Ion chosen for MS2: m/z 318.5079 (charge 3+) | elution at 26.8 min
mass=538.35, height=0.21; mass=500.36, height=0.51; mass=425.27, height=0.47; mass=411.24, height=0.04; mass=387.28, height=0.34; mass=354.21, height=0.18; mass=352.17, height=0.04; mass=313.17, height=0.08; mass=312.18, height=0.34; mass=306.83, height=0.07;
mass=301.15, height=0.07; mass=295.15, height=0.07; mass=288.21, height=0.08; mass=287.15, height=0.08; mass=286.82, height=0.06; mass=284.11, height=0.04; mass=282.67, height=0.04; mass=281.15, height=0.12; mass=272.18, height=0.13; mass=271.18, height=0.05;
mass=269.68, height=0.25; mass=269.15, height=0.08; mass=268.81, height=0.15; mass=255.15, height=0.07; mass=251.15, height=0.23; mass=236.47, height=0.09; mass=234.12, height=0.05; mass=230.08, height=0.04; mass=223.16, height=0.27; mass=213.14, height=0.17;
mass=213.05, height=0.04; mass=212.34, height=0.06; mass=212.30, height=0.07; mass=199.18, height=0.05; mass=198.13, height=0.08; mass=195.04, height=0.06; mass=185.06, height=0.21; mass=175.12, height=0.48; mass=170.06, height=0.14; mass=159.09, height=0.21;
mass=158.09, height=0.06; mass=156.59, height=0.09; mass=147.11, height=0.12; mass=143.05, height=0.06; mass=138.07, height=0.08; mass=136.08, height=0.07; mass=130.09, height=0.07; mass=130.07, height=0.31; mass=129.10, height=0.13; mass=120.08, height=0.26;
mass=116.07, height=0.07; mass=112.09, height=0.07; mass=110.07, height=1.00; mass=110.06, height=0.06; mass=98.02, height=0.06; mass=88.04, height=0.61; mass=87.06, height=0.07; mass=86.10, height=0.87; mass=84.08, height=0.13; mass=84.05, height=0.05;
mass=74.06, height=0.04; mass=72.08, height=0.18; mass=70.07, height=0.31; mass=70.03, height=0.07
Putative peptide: DNWILHR
Estimated confidence: very likely
Modifications: none | Formula: C43H64N14O11 | Theoretical neutral mass: 952.4879 Da | Explained intensity: 53% | Bond coverage: 5 of 6 | Termini: one end was not made by the enzyme | Residues whose order the peaks leave open: D1-N2
Peak labels:
  86.10 L/I immonium
  87.06 N immonium
  88.04 a1
  110.07 H immonium
  112.09 R-NH3 immonium
  156.59 y2²⁺
  158.09 y1-NH3
  159.09 W immonium
  175.12 y1
  213.05 b2-NH3
  213.14 y3²⁺
  223.16 internal LH-CO
  230.08 b2
  251.15 internal LH
  269.68 y4²⁺
  312.18 y2
  354.21 y5-NH3²⁺
  425.27 y3
  538.35 y4

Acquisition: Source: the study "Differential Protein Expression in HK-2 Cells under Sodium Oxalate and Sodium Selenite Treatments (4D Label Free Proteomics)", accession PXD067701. The biological source of the sample is Homo sapiens. The sample: strain: HK-2; material: cells. Protease: trypsin. Note that the data were acquired on Q Exactive with HCD fragmentation.